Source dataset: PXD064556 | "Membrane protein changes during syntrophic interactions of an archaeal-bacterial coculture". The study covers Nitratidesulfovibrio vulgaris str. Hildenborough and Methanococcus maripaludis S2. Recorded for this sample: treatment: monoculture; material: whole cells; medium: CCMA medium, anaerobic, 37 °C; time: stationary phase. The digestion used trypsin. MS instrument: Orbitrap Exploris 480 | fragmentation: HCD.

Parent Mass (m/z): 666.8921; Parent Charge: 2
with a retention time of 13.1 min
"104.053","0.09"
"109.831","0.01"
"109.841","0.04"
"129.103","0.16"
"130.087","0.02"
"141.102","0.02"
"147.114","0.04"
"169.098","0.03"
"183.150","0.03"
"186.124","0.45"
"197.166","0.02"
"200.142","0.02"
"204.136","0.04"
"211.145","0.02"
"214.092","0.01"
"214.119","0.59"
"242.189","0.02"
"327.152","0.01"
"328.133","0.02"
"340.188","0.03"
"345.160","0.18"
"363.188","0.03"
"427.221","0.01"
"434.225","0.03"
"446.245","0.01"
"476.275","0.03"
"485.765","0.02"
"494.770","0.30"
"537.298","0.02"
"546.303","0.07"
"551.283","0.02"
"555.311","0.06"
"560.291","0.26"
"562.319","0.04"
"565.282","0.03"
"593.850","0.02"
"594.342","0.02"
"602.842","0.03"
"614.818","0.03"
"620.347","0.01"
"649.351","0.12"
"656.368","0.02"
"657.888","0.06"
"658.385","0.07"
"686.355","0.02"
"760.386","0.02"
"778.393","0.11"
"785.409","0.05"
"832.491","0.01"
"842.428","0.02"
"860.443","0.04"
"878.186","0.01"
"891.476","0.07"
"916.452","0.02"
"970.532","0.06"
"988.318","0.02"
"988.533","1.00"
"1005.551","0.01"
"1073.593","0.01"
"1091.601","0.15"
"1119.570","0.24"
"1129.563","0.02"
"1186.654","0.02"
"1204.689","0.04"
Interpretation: KITGTLKDISEK [fairly confident]
Modified residues: none; Chemical formula: C58H105N15O20; Theoretical neutral mass: 1331.7660 Da; Precursor error: +2.7 ppm; Cleavages seen: 6 of 11; Protein: Precorrin-4 C11-methyltransferase (cbiF, Q6LWP7); Observed mass: 1331.770 Da; Stretches of unproven order: T3-T5, L6-D8, S10-E11
Fragment annotation: 129.103 [y1-H2O], 130.087 [y1-NH3], 147.114 [y1], 242.189 [b2], 363.188 [y3], 476.275 [y4], 537.298 [y10-H2O++], 546.303 [y10++], 593.850 [b11++], 594.342 [y11-NH3++], 602.842 [y11++], 657.888 [prec-H2O++], 658.385 [prec-NH3++], 832.491 [y7], 1073.593 [y10-H2O], 1091.601 [y10], 1186.654 [b11], 1204.689 [y11]